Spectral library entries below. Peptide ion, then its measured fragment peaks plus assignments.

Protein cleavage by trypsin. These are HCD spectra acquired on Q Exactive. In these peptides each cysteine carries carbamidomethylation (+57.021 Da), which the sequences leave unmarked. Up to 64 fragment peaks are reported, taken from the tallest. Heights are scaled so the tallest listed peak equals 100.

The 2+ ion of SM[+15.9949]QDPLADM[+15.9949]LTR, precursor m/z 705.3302
101.072 14 imm(Q)
102.056 6
110.072 19
120.081 17
129.103 27
130.087 5
136.040 14
136.076 16
143.082 9
147.113 10
150.128 9
154.050 41
168.139 7
171.077 14 b2-CH4SO+
173.056 7
175.120 22 y1+
183.150 8
200.038 14
200.140 7
201.124 7
215.139 7
216.099 6
217.119 5
218.049 14
228.135 7
230.151 6
235.075 51 b2+
244.093 11
252.102 5
282.182 6 int PLA
288.204 45
294.149 7
299.137 10 b3-CH4SO+
302.098 9
307.141 8
334.141 9
363.134 10 b3+
414.163 12 b4-CH4SO+
461.204 5
466.749 11 y8++
472.295 5
478.161 21 b4+
502.300 8
536.290 8 y4+
579.287 6 y10-H2O++
641.327 7
651.313 11 y5+
655.824 5
658.357 8 y6-CH4SO+
664.826 9
673.325 8 precursor-CH4SO++
675.378 8
687.332 100
696.829 8
722.352 21 y6+
868.491 45 y8-CH4SO+
932.490 61 y8+
983.520 10 y9-CH4SO+
1023.556 5
1047.518 13 y9+
1111.579 7 y10-CH4SO+
1158.550 5 y10-NH3+
1175.576 13 y10+
1181.544 6
Estimated confidence: 99%